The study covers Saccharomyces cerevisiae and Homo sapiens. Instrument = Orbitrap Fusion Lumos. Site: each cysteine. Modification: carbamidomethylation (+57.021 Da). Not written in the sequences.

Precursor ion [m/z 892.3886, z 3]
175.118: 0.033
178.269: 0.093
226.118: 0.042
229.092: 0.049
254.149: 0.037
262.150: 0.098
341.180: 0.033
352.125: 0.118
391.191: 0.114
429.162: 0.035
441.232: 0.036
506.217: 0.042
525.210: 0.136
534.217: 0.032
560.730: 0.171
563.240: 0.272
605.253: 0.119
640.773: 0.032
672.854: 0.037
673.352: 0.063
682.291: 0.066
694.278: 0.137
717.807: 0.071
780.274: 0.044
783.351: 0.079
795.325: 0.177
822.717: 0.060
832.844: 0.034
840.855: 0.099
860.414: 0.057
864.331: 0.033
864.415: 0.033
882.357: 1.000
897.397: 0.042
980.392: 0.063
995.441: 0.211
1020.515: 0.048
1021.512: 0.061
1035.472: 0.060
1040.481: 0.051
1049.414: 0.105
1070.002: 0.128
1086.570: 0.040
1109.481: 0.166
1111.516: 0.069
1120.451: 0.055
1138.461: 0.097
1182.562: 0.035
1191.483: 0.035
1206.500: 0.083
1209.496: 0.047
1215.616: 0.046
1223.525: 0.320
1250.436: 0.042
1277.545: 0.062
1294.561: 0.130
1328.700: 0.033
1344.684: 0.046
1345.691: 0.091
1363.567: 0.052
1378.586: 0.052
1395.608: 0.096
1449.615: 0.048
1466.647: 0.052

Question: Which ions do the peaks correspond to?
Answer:
* 175.118 = y1 +R
* 262.150 = y2 +S
* 391.191 = y3 +E
* 506.217 = y4 +D
* 563.240 = y5 +G
* 694.278 = y6 +M
* 795.325 = y7 +T
* 882.357 = y8 +S
* 995.441 = y9 +I
* 1109.481 = y10 +N
* 1223.525 = y11 +N
* 1294.561 = y12 +A
* 1395.608 = y13 +T
* 1466.647 = y14 +A
* 352.125 = b3 +LGT(ph)
* 780.274 = b7
* 980.392 = b9 +TV
* 1138.461 = b11 +SA
* 1209.496 = b12 +A
* 1206.500 = y11-NH3
* 1277.545 = y12-NH3
* 1378.586 = y13-NH3
* 1449.615 = y14-NH3
* 254.149 = b3-H3PO4
* 783.351 = b8-H3PO4
* 1049.414 = b10-H2O
* 1040.481 = b11-H3PO4
* 1120.451 = b11-H2O
* 1111.516 = b12-H3PO4
* 1191.483 = b12-H2O
* 1182.562 = b13-H3PO4
* 1363.567 = b14-H2O
* 229.092 = int NN
* 429.162 = int PSED

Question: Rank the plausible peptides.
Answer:
- LGT(ph)PSEDTVSAAATANNISTMGDESR (probable)
- LGTPS(ph)EDTVSAAATANNISTMGDESR (outside chance)
These differ only in where the modification sits.

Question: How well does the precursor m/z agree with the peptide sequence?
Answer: The error is +0.4 ppm, given a calculated m/z of 892.3883.

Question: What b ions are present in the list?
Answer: b3, b7, b9, b11 and b12.